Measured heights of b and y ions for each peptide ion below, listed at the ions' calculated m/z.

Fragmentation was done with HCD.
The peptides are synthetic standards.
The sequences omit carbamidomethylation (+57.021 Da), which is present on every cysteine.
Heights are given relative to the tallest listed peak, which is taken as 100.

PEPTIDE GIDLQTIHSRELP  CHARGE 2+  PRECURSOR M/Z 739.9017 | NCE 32
116.071;46 y1 | 171.113;23 b2 | 229.155;6 y2 | 286.140;100 b3 | 369.698;4 y6++ | 399.224;22 b4 | 483.256;12 b9++ | 514.298;13 y4 | 527.282;4 b5 | 561.307;21 b10++
597.336;31 y10++ | 601.330;39 y5 | 625.828;98 b11++ | 628.330;11 b6 | 654.849;14 y11++ | 682.370;62 b12++ | 738.389;82 y6 | 851.473;40 y7 | 878.473;11 b8 | 952.521;80 y8
965.505;19 b9 | 1080.580;58 y9 | 1193.664;16 y10 | 1250.649;7 b11 | 1308.691;13 y11 | 1363.733;8 b12

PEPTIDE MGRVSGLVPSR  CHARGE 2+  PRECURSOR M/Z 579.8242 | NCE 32
175.119;76 y1 | 189.069;11 b2 | 262.151;5 y2 | 345.170;40 b3 | 359.204;62 y3 | 458.272;20 y4 | 485.793;8 y9++ | 514.304;8 y10++ | 588.292;6 b6 | 628.378;30 y6
701.376;38 b7 | 715.410;80 y7 | 800.445;100 b8 | 814.478;73 y8 | 984.530;36 b10

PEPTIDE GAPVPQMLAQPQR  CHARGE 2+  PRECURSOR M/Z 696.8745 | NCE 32
129.066;1 b2 | 175.119;4 y1 | 226.119;71 b3 | 303.178;1 y2 | 325.187;9 b4 | 356.709;1 y6++ | 400.230;20 y3 | 422.240;2 b5 | 486.258;1 y8++ | 528.289;9 y4
534.785;82 y9++ | 550.298;1 b6 | 584.319;1 y10++ | 599.326;17 y5 | 632.845;3 y11++ | 668.364;1 y12++ | 681.339;1 b7 | 712.410;15 y6 | 794.423;1 b8 | 843.451;27 y7
865.460;1 b9 | 971.509;8 y8 | 993.519;1 b10 | 1068.562;100 y9 | 1167.630;4 y10 | 1264.683;2 y11

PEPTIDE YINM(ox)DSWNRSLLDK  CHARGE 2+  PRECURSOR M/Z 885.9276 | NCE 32
147.113;60 y1 | 262.140;100 y2 | 277.155;35 b2 | 375.224;56 y3 | 391.198;40 b3 | 488.308;11 y4 | 559.801;15 y9++ | 575.340;12 y5 | 642.277;10 b10++ | 731.441;14 y6
747.854;35 y12++ | 804.396;13 y13++ | 845.484;17 y7 | 1031.563;14 y8 | 1118.595;59 y9 | 1233.622;42 y10 | 1380.658;10 y11 | 1396.631;15 b11 | 1494.701;21 y12 | 1509.715;12 b12

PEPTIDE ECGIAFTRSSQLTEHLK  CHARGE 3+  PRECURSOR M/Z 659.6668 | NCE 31
147.113;7 y1 | 260.197;7 y2 | 290.081;8 b2 | 347.102;6 b3 | 397.256;7 y3 | 526.298;2 y4 | 599.831;1 y10++ | 627.346;6 y5 | 650.354;12 y11++ | 723.889;37 y12++
740.430;5 y6 | 759.407;100 y13++ | 815.949;7 y14++ | 844.460;44 y15++ | 924.475;2 y16++

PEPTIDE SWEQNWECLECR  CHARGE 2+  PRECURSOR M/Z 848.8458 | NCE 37
175.119;33 y1 | 274.119;100 b2 | 335.150;71 y2 | 403.161;27 b3 | 464.192;29 y3 | 531.220;3 b4 | 577.276;34 y4 | 737.307;86 y5 | 866.349;81 y6 | 1052.429;62 y7
1166.472;53 y8 | 1294.530;25 y9 | 1423.573;26 y10

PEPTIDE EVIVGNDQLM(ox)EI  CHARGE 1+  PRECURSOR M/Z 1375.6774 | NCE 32
229.118;66 b2 | 342.202;100 b3 | 408.180;74 y3 | 441.271;32 b4 | 498.292;11 b5 | 521.264;26 y4 | 612.335;7 b6 | 649.323;15 y5 | 727.362;24 b7 | 855.421;32 b8
935.414;12 y8 | 968.505;22 b9 | 1034.482;20 y9 | 1115.540;5 b10 | 1147.566;6 y10

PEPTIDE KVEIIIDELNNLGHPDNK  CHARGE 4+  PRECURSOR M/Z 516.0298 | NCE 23
147.113;6 y1 | 261.156;16 y2 | 292.194;2 b5++ | 334.162;6 y6++ | 348.736;2 b6++ | 357.213;5 b3 | 374.528;2 y10+++ | 390.704;2 y7++ | 447.725;8 y8++ | 455.885;5 y12+++
470.297;35 b4 | 473.235;20 y4 | 493.579;12 y13+++ | 504.746;50 y9++ | 561.289;39 y10++ | 583.381;98 b5 | 610.294;2 y5 | 625.810;34 y11++ | 683.323;100 y12++ | 696.465;14 b6
739.865;23 y13++ | 780.400;4 y7 | 811.492;10 b7 | 894.443;2 y8 | 940.535;16 b8 | 1008.486;2 y9

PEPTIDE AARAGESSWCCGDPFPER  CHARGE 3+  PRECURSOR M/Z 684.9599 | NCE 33
143.081;1 b2 | 175.119;10 y1 | 299.183;3 b3 | 304.162;1 y2 | 323.171;7 y5++ | 380.685;1 y6++ | 401.214;27 y3 | 458.717;2 b9++ | 489.211;1 y8++ | 538.733;1 b10++
548.283;5 y4 | 556.284;8 b6 | 569.226;2 y9++ | 643.316;7 b7 | 645.336;100 y5 | 730.348;26 b8 | 760.362;4 y6 | 817.384;11 y7 | 916.427;20 b9 | 977.415;21 y8
1076.458;7 b10 | 1137.445;8 y9 | 1408.537;4 b13

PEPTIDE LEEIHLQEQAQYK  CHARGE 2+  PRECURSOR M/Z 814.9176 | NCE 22
147.113;16 y1 | 243.134;17 b2 | 310.176;41 y2 | 372.177;52 b3 | 438.235;15 y3 | 485.261;22 b4 | 509.272;22 y4 | 572.791;74 y9++ | 596.304;6 b10++ | 622.320;65 b5
629.333;77 y10++ | 637.330;24 y5 | 660.333;15 b11++ | 693.854;100 y11++ | 735.404;63 b6 | 741.865;19 b12++ | 758.376;25 y12++ | 766.373;38 y6 | 863.462;30 b7 | 894.432;77 y7
992.505;25 b8 | 1007.516;80 y8 | 1120.563;16 b9 | 1144.575;97 y9 | 1191.600;25 b10 | 1257.659;7 y10 | 1319.659;38 b11 | 1482.722;22 b12

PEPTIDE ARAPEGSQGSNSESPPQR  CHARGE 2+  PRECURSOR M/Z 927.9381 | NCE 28
175.119;31 y1 | 228.146;21 b2 | 299.183;34 b3 | 497.283;82 y4 | 525.278;61 b5 | 584.315;100 y5 | 778.850;43 y15++ | 1058.486;29 y10 | 1186.545;27 y11 | 1271.561;68 b13
1330.598;78 y13 | 1358.593;60 b14

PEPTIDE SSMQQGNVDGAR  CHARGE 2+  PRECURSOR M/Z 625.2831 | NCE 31
175.071;9 b2 | 303.178;52 y3 | 418.204;32 y4 | 631.316;14 y6 | 688.337;100 y7 | 816.396;83 y8 | 944.454;36 y9